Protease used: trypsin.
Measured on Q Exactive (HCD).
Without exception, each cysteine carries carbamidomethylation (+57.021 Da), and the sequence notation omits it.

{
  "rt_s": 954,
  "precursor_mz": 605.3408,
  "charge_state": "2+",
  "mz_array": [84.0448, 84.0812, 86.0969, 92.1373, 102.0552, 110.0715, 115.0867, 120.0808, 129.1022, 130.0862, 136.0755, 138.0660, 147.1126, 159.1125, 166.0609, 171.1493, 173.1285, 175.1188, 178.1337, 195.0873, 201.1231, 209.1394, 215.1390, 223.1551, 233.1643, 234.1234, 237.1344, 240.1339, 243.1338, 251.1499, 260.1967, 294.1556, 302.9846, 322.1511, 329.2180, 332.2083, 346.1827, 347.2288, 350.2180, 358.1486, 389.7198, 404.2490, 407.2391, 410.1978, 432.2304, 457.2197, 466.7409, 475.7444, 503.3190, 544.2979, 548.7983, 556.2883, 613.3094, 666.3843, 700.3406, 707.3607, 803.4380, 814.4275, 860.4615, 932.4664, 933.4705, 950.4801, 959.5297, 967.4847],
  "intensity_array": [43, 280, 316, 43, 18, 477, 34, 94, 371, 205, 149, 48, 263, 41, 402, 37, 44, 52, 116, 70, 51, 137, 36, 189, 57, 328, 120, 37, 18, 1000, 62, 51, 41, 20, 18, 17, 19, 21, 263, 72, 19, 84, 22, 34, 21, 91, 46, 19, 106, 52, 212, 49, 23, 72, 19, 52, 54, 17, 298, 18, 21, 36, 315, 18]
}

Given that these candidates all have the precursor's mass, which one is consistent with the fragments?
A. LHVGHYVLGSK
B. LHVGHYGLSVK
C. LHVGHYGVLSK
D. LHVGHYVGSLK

Option: D; peptide: LHVGHYVGSLK.

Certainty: 99%
Fragment assignments:
mz,ion
84.08,K-NH3 immonium
86.10,L/I immonium
110.07,H immonium
129.10,y1-H2O
130.09,y1-NH3
136.08,Y immonium
147.11,y1
173.13,int(SL-CO)
195.09,int(GH)
201.12,int(SL)
209.14,int(HV-CO)
223.16,a2
237.13,int(HV)
251.15,b2
260.20,y2
294.16,int(HVG)
329.22,y3-H2O
332.21,b3-H2O
347.23,y3
350.22,b3
358.15,int(GHY)
404.25,y4
407.24,b4
432.23,b8^2
457.22,int(VGHY)
466.74,b9-H2O^2
475.74,b9^2
503.32,y5
544.30,b5
548.80,y10^2
666.38,y6
707.36,b6
803.44,y7
860.46,y8
932.47,b9-H2O
933.47,b9-H2O iso1
950.48,b9
959.53,y9